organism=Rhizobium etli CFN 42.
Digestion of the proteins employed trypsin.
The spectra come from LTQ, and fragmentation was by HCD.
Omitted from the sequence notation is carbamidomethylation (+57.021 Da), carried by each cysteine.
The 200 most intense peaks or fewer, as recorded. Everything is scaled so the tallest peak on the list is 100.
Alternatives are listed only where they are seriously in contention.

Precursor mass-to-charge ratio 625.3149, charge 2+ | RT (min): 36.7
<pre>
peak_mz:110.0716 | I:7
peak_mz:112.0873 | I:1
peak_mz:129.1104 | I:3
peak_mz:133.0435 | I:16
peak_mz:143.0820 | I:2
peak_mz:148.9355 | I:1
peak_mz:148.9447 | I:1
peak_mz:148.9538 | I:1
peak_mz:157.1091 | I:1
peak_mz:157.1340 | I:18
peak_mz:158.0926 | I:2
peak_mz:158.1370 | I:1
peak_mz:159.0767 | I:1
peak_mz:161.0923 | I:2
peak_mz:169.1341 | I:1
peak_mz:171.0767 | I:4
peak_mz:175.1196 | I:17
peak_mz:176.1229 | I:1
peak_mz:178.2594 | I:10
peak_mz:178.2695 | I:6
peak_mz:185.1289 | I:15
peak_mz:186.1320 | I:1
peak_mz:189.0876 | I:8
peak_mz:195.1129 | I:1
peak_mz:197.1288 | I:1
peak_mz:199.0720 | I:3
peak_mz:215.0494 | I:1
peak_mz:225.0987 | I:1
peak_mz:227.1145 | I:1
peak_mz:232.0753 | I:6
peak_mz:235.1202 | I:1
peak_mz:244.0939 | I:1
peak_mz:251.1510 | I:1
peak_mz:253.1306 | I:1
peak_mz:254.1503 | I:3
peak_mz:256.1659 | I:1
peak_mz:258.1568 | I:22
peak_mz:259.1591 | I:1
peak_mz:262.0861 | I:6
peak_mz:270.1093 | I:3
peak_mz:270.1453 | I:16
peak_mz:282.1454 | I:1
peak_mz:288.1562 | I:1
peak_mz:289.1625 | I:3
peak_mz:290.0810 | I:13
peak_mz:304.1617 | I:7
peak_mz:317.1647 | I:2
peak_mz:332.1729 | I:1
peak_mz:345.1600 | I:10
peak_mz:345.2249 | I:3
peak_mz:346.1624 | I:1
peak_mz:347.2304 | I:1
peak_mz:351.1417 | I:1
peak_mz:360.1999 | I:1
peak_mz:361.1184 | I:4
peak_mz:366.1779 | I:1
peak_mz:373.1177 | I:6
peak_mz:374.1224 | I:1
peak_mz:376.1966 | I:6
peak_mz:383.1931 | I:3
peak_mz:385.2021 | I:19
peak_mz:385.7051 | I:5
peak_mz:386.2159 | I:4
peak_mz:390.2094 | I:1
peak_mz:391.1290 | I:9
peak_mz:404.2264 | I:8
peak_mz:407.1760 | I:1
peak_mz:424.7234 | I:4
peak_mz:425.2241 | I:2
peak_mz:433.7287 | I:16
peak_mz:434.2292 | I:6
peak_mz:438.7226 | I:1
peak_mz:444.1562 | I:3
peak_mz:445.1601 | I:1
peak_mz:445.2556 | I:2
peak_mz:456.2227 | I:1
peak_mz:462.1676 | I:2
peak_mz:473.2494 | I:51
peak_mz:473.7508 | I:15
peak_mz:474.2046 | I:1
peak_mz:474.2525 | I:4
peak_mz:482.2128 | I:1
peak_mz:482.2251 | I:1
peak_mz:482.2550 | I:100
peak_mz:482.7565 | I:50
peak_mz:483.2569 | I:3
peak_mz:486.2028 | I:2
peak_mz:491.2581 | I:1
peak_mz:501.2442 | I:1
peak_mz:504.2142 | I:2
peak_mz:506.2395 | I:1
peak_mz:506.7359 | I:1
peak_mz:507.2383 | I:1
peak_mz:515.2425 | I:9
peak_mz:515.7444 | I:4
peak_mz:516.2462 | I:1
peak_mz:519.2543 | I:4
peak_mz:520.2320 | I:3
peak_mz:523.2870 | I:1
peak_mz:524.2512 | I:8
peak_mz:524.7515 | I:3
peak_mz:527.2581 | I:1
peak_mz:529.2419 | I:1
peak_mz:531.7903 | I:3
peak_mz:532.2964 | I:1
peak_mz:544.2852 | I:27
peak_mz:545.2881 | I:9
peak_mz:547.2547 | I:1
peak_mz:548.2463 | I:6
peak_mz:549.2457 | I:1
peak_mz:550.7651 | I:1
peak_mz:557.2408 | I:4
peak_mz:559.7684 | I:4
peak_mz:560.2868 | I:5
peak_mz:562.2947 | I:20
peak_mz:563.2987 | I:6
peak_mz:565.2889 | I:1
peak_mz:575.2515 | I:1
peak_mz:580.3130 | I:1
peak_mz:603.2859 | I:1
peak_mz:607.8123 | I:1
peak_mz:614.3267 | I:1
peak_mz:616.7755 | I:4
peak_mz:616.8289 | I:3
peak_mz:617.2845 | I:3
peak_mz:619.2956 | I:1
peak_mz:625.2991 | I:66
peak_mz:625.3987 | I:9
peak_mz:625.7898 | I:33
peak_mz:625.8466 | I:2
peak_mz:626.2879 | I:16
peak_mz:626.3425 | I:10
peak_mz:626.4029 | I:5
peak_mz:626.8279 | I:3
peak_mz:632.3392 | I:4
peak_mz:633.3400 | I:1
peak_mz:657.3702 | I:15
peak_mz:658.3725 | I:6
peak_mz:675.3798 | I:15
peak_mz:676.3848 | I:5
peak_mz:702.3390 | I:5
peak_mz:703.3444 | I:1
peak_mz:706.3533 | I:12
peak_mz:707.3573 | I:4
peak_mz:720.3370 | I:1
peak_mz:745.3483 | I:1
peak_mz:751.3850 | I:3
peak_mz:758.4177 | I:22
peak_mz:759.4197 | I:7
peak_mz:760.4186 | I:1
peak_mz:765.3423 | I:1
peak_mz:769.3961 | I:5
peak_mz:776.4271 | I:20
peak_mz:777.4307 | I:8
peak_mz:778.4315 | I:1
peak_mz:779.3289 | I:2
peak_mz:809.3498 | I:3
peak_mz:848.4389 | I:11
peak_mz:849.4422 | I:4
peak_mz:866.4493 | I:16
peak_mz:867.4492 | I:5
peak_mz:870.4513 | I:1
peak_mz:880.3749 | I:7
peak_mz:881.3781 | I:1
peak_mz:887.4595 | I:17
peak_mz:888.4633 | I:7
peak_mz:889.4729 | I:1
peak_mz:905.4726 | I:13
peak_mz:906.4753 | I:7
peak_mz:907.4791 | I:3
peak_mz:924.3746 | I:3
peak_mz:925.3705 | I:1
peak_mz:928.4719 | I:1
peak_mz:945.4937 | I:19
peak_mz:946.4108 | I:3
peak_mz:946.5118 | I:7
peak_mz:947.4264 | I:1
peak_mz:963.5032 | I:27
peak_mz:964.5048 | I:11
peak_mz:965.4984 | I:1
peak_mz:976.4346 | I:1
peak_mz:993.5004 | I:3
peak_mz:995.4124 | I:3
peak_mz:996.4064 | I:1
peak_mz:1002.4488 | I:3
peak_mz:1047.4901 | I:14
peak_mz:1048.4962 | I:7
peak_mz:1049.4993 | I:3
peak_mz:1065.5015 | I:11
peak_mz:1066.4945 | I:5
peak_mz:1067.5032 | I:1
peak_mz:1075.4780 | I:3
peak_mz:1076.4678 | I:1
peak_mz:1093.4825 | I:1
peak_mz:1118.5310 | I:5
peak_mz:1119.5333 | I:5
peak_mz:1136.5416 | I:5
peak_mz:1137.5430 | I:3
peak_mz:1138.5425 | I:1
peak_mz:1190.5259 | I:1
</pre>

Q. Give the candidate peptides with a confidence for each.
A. IACETLATTNR
Certainty: confident, 99%

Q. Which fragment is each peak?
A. imm(R-NH3) 112.0873, imm(C(cam)) 133.0435, y1-H2O 157.1091, a2 157.1340, y1-NH3 158.0926, a2 iso1 158.1370, y1 175.1196, y1 iso1 176.1229, b2 185.1289, b2 iso1 186.1320, y2 289.1625, a3 317.1647, b3 345.1600, b3 iso1 346.1624, int. ACE 361.1184, int. CET-H2O 373.1177, int. CET-H2O iso1 374.1224, y3 390.2094, int. CET 391.1290, int. ACET 462.1676, y4-H2O 473.2494, b4 474.2046, y4-H2O iso1 474.2525, y4 491.2581, int. CETL 504.2142, y9-H2O++ 524.2512, y9-H2O++ iso1 524.7515, y5-H2O 544.2852, y5-H2O iso1 545.2881, a5 547.2547, b5-H2O 557.2408, y10-H2O++ 559.7684, y5 562.2947, y5 iso1 563.2987, b5 575.2515, y6-H2O 657.3702, y6-H2O iso1 658.3725, y6 675.3798, y6 iso1 676.3848, y7-H2O 758.4177, y7-H2O iso1 759.4197, y7-H2O iso2 760.4186, y7 776.4271, y7 iso1 777.4307, y7 iso2 778.4315, y8-H2O 887.4595, y8-H2O iso1 888.4633, y8-H2O iso2 889.4729, y8 905.4726, y8 iso1 906.4753, y8 iso2 907.4791, y9-H2O 1047.4901, y9-H2O iso1 1048.4962, y9-H2O iso2 1049.4993, y9 1065.5015, y10-H2O 1118.5310, y10-H2O iso1 1119.5333, y10 1136.5416, y10 iso1 1137.5430, y10 iso2 1138.5425
Likely co-fragmented peptide: TSVPPHIDAGTR, 2+, precursor 625.83. Ions: b2 189.0876, b3 288.1562, y4 404.2264, y5 519.2543, y6 632.3392, y7 769.3961, y8 866.4493, y9 963.5032